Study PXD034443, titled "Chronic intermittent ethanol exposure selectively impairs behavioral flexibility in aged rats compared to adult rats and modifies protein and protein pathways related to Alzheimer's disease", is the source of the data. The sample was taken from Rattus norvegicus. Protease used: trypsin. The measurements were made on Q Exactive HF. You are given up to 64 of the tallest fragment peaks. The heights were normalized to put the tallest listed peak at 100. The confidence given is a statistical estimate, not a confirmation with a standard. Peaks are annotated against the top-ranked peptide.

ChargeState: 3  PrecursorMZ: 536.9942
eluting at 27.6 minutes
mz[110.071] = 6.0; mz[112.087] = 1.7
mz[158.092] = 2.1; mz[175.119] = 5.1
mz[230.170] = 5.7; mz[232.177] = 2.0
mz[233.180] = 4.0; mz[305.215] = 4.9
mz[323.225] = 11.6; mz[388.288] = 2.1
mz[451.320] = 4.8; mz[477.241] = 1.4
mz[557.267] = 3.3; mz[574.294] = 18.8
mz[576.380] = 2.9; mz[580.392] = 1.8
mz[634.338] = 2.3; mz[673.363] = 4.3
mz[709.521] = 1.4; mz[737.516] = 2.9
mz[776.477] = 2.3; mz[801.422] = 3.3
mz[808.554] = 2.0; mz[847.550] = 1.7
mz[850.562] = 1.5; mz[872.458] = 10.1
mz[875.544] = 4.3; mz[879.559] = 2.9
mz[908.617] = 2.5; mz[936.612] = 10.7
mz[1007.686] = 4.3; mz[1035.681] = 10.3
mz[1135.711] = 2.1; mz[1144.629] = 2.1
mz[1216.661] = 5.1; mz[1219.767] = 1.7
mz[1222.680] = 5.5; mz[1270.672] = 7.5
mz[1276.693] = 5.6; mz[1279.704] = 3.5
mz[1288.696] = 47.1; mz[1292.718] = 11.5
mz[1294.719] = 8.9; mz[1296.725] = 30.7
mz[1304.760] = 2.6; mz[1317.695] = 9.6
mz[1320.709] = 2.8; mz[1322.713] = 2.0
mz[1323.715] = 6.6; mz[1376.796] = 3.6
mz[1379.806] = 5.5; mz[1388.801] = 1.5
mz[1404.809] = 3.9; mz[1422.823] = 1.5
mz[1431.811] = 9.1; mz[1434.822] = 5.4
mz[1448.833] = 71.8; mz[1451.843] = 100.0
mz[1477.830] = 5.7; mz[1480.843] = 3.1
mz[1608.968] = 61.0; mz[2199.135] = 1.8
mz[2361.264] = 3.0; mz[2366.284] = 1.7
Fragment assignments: 175.12 y1; 477.24 y5; 574.29 y6; 673.36 y7; 801.42 y8; 872.46 y9; 737.52 b1; 808.55 b2; 936.61 b3; 1035.68 b4; 1219.77 b6; 158.09 y1-NH3; 557.27 y6-NH3; 709.52 a1; 908.62 a3; 1007.69 a4; 1608.97 parent; 112.09 immonium R-NH3; 305.22 tag ion
Shortlist:
1. [+304.2071]-K[+304.2071]AQVPSTGGR [90%]
Molecular formula: C57[13C]14H123N17[15N]4O20
Theoretical neutral mass: 1607.9604 Da
Intensity explained: 26%
Protein's organism: Rattus norvegicus
Observed mass: 1607.961 Da
Order not shown by the fragments: T7-G9